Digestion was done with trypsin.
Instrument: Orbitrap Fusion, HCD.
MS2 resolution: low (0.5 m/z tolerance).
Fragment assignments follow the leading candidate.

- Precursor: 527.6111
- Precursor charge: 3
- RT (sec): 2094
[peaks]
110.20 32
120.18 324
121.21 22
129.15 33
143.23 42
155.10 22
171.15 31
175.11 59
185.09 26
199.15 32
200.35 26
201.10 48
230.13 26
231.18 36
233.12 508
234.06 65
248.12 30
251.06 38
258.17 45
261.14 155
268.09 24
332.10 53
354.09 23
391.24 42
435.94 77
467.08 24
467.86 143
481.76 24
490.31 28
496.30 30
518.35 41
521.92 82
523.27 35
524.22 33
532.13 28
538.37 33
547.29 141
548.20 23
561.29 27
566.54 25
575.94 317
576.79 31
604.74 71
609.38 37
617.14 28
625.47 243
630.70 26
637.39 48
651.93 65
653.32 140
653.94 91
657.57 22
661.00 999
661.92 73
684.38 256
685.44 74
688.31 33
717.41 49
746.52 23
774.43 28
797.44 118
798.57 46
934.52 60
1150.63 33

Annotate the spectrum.
H immonium = 110.20; F immonium = 120.18; y1+ = 175.11; a2+ = 233.12; b2+ = 261.14; y3+ = 391.24; y8++ = 467.86; y4+ = 490.31; b5+ = 518.35; p-H2O+++ = 521.92; y5+ = 547.29; y5+ 13C = 548.20; y10++ = 575.94; y11++ = 625.47; y12++ = 661.00; y6+ = 684.38; y6+ 13C = 685.44; y13++ = 717.41; y7+ = 797.44; y7+ 13C = 798.57; y8+ = 934.52; y10+ = 1150.63

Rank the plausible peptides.
FIAVSEHLHGVSER, 99%

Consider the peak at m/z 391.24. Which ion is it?
Ion: y3+. m/z: 391.24. Corresponds to the last 3 residues (SER), charge 1+.

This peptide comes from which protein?
Phytoene desaturase (Phytoene dehydrogenase) (ctrI, A0A2N9ANX6), residues 129 to 142 (not unique: other genes encoding it, 1).

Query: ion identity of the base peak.
At m/z 661.00 the ion is y12++, which denotes the last 12 residues (AVSEHLHGVSER), charge 2+.